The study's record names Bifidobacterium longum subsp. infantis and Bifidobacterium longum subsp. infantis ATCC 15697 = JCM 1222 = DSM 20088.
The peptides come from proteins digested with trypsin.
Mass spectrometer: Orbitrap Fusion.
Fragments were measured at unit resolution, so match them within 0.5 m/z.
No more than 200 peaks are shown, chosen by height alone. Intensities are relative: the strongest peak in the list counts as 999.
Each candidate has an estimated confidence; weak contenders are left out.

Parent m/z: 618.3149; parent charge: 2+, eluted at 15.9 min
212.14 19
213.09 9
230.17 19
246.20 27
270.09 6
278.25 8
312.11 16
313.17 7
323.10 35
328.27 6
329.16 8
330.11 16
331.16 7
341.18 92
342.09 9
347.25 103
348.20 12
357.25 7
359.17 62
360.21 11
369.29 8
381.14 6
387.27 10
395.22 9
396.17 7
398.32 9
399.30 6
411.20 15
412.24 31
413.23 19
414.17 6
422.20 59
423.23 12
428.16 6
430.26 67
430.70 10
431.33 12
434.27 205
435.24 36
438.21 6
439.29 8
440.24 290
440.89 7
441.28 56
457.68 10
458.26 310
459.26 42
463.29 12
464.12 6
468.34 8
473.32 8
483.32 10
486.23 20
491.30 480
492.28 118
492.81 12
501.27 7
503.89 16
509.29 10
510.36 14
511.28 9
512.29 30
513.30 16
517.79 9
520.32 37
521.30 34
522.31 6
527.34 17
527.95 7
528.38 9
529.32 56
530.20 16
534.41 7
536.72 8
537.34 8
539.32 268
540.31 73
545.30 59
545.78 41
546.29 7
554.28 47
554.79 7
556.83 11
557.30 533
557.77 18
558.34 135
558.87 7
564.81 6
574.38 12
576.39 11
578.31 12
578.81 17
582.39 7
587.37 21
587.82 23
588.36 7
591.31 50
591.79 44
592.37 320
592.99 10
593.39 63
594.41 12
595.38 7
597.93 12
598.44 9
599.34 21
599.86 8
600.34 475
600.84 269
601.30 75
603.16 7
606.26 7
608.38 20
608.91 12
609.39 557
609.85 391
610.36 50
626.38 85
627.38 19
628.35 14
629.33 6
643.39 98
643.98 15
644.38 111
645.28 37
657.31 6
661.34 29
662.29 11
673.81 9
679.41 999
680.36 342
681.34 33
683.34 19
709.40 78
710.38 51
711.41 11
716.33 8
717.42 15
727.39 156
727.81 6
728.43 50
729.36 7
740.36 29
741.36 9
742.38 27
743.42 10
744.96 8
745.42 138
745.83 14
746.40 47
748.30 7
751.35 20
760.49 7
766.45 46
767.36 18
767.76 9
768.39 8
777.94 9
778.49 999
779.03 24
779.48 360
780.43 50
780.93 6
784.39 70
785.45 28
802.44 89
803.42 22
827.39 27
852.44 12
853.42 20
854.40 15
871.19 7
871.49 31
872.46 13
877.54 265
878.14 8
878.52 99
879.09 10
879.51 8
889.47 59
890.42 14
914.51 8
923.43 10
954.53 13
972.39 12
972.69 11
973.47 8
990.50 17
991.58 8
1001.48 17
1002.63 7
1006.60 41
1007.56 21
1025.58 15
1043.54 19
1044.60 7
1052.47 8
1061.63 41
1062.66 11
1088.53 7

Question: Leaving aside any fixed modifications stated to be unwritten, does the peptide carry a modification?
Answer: No.

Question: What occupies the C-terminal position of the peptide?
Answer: R = arginine.

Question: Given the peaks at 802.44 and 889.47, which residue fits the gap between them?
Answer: gap=87.03; residue=serine (S); residue mass=87.03

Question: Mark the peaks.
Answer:
246.20,y2 +AR
347.25,y3 +T
434.27,y4 +S
491.30,y5 +G
592.37,y6 +T
679.41,y7 +S
778.49,y8 +V
877.54,y9 +V
1006.60,y10 +E
359.17,b4
458.26,b5 +V
557.30,b6 +V
644.38,b7 +S
745.42,b8 +T
802.44,b9 +G
889.47,b10 +S
1061.63,b12 +TA
661.34,y7-18
341.18,b4-18
440.24,b5-18
539.32,b6-18
626.38,b7-18
727.39,b8-18
784.39,b9-18
871.49,b10-18
529.32,a6
609.39,parent-18(2+)
360.21,b4 M+1
435.24,y4 M+1
459.26,b5 M+1
492.28,y5 M+1
540.31,b6-18 M+1
627.38,b7-18 M+1
645.28,b7 M+1
662.29,y7-18 M+1
680.36,y7 M+1
785.45,b9-18 M+1
803.42,b9 M+1
872.46,b10-18 M+1
890.42,b10 M+1
1007.56,y10 M+1
1062.66,b12 M+1

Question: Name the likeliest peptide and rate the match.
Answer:
- AGTEVVSTGSTAR, confident, 99%

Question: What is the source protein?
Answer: Bifunctional purine biosynthesis protein PurH (purH, B7GR24, Bifidobacterium longum), residues 3 to 15.

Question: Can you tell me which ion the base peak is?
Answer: Peak m/z 679.41 -> y7: the last 7 residues (STGSTAR), charge 1+.